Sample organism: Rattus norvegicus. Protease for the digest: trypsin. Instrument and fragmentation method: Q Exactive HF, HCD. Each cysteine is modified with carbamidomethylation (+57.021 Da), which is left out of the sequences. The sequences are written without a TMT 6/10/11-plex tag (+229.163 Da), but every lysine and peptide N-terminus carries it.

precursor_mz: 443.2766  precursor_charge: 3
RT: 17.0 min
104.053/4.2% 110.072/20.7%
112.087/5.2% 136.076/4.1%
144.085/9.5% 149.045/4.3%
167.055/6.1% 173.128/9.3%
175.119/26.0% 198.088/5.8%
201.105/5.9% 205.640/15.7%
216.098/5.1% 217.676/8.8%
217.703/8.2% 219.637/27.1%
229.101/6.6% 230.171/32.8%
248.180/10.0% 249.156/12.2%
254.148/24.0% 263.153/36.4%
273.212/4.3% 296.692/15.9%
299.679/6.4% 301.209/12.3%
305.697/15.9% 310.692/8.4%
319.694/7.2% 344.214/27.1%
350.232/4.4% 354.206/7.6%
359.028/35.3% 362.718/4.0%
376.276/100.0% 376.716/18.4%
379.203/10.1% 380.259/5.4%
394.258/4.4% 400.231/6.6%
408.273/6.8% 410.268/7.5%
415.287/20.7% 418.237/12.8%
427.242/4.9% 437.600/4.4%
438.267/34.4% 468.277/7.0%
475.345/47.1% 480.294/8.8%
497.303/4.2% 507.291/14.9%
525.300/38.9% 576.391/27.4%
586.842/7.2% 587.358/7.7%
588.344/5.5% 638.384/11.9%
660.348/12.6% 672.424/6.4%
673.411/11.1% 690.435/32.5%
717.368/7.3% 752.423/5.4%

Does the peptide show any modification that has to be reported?
None.

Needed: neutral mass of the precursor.
Evaluating 3 × (m/z − 1.00728) gives 1326.808 Da.

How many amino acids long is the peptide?
Length: 8 residues.

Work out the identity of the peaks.
y1 +K: 376.276
y2 +V: 475.345
y3 +T: 576.391
y4 +N: 690.435
b1 +A: 301.209
b2 +H: 438.267
b2 2+: 219.637
b3 +S: 525.300
b3 2+: 263.153
b4 +L: 638.384
b4 2+: 319.694
b5 +N: 752.423
b5 2+: 376.716
b6 2+ +T: 427.242
y4-H2O: 672.424
y4-NH3: 673.411
b3-H2O: 507.291
b3-H2O 2+: 254.148
b4-H2O 2+: 310.692
b6-H2O 2+: 418.237
a1: 273.212
a2: 410.268
a3: 497.303
parent-NH3 3+: 437.600
internal-NT-H2O: 198.088
internal-NT: 216.098
H immonium: 110.072
intact tag: 230.171

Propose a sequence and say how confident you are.
1. AHSLNTVK - high, 99%

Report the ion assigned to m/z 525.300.
For m/z 525.300, the assignment is b3: the first 3 residues (AHS), charge 1+.